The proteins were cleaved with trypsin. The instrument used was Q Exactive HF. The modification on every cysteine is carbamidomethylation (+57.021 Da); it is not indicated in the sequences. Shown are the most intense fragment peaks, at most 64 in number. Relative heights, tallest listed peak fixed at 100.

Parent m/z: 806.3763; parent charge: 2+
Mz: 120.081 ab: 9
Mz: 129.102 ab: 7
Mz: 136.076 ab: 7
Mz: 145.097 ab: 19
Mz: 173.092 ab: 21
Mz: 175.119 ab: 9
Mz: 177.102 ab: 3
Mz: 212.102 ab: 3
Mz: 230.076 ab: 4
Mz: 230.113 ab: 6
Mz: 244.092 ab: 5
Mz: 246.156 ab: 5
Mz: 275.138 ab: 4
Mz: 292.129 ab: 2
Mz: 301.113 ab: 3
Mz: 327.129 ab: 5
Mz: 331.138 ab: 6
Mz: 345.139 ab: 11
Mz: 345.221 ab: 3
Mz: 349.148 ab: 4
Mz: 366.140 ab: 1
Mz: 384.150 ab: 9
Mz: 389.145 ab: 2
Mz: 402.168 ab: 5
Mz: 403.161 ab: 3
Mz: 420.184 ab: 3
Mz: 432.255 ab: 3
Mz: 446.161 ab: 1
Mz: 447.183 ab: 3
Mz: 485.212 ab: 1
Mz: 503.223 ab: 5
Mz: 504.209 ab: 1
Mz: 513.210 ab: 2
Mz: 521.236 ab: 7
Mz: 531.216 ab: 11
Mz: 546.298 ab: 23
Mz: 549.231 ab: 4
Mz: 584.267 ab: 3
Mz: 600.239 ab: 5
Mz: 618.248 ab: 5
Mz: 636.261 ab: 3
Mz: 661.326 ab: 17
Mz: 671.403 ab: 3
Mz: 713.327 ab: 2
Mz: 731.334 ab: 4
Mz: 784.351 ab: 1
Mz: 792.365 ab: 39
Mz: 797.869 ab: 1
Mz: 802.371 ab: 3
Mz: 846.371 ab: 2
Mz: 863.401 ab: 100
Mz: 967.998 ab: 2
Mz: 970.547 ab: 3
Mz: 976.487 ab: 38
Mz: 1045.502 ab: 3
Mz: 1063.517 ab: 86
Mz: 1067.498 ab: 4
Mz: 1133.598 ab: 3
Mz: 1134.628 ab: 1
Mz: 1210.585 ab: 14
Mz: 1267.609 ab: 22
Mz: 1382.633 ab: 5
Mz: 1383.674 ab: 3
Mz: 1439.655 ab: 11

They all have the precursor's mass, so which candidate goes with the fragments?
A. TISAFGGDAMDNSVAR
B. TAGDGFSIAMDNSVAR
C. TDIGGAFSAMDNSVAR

B (TAGDGFSIAMDNSVAR). b and y ions with a match: 8 for A, 19 for B and 8 for C.

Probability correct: 99%
Peaks accounted for:
immonium F: 120.081
a2: 145.097
b2: 173.092
y1: 175.119
b3-H2O: 212.102
int. DN: 230.076
b3: 230.113
int. AGD: 244.092
y2: 246.156
int. GFS: 292.129
int. AGDG: 301.113
b4-H2O: 327.129
b4: 345.139
y3: 345.221
b5-H2O: 384.150
y4: 432.255
a6: 521.236
b6-H2O: 531.216
y5: 546.298
b6: 549.231
b7-H2O: 618.248
b7: 636.261
y6: 661.326
b8-H2O: 731.334
y7: 792.365
b9-H2O: 802.371
y8-NH3: 846.371
y8: 863.401
y9: 976.487
y10-H2O: 1045.502
y10: 1063.517
y11: 1210.585
y12: 1267.609
y13: 1382.633
y14: 1439.655